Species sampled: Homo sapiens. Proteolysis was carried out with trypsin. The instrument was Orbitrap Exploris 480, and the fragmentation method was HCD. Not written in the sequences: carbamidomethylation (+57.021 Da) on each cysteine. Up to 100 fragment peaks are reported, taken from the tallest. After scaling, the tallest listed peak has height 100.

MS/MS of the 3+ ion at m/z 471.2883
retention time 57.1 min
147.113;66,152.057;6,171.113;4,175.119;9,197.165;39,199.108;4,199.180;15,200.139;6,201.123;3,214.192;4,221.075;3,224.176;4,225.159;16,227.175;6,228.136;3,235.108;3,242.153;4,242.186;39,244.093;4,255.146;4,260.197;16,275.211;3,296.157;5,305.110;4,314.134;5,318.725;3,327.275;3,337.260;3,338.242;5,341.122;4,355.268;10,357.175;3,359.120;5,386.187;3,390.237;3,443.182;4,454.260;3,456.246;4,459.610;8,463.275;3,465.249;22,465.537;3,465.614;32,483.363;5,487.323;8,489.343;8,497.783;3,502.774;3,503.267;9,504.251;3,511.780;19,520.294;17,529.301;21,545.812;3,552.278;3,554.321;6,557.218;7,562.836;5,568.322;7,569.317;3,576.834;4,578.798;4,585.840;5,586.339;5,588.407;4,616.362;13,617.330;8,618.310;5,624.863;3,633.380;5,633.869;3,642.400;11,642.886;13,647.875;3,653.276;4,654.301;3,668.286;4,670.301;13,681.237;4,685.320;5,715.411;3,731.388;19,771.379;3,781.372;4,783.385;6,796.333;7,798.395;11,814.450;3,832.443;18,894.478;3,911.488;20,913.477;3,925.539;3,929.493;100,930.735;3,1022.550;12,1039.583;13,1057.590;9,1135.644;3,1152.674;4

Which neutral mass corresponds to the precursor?
1410.843 Da, where the mass equals 3 times (m/z − 1.00728).

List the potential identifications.
KILKPTDENLLK
Chance of being right: 99%

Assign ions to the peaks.
- 147.113: y1
- 171.113: internal PT-28
- 199.108: internal PT
- 199.180: internal IL-28
- 200.139: internal NL-28
- 214.192: a2
- 224.176: b2-18
- 225.159: b2-17
- 227.175: internal IL
- 228.136: internal NL
- 242.186: b2
- 244.093: internal EN
- 260.197: y2
- 314.134: internal PTD
- 327.275: a3
- 337.260: b3-18
- 338.242: b3-17
- 355.268: b3
- 357.175: internal ENL
- 359.120: internal DEN
- 390.237: b7-17(2+)
- 454.260: b8-18(2+)
- 456.246: y8-18(2+)
- 463.275: b8(2+)
- 465.249: y8(2+)
- 465.614: prec-17(3+)
- 483.363: b4
- 487.323: y4
- 511.780: b9-17(2+)
- 520.294: b9(2+)
- 529.301: y9(2+)
- 557.218: internal PTDEN
- 568.322: b10-17(2+)
- 576.834: b10(2+)
- 585.840: y10(2+)
- 586.339: y10(2+) isotope
- 616.362: y5
- 624.863: b11-17(2+)
- 633.380: b11(2+)
- 633.869: y11-17(2+)
- 670.301: internal PTDENL
- 731.388: y6
- 832.443: y7
- 911.488: y8-18
- 925.539: b8
- 929.493: y8
- 1022.550: b9-17
- 1039.583: b9
- 1057.590: y9
- 1135.644: b10-17
- 1152.674: b10

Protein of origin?
Large ribosomal subunit protein uL15m (MRPL15, Q9P015), residues 281 to 292.

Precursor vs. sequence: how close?
The calculated m/z comes out at 471.2888, for an error of -1.1 ppm.

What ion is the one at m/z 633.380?
At m/z 633.380 the ion is b11(2+), which denotes the first 11 residues (KILKPTDENLL), charge 2+.

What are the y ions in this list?
y1, y2, y4, y5, y6, y7, y8, y9 and y10.